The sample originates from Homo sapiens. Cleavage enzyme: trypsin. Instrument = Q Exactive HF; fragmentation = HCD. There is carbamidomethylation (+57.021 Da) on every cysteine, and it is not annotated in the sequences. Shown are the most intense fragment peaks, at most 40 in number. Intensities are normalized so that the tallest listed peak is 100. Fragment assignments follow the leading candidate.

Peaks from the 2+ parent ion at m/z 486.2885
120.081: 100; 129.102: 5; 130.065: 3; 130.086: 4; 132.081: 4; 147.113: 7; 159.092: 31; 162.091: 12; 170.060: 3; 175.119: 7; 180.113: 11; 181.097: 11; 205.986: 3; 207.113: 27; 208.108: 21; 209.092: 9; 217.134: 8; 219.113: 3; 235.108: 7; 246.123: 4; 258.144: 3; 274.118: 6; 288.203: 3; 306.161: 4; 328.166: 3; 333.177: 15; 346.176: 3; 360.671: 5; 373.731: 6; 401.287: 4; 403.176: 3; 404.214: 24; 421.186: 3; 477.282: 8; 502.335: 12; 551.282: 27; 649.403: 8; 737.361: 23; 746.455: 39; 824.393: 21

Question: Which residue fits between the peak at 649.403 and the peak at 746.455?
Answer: Subtraction gives 97.052, which matches the residue mass of proline (P) (97.053).

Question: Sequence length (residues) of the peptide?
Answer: It has 8 residues.

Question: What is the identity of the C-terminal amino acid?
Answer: Residue: arginine (R).

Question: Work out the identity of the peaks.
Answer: imm. F (120.081); y1 (175.119); b2-H2O (208.108); b2-NH3 (209.092); y2 (288.203); internal-PFT-H2O (328.166); internal-PFT (346.176); y6^2+ (373.731); y3 (401.287); p-H2O^2+ (477.282); y4 (502.335); y5 (649.403); y6 (746.455)

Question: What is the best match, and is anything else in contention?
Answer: QPPFTLIR
P(correct): 99%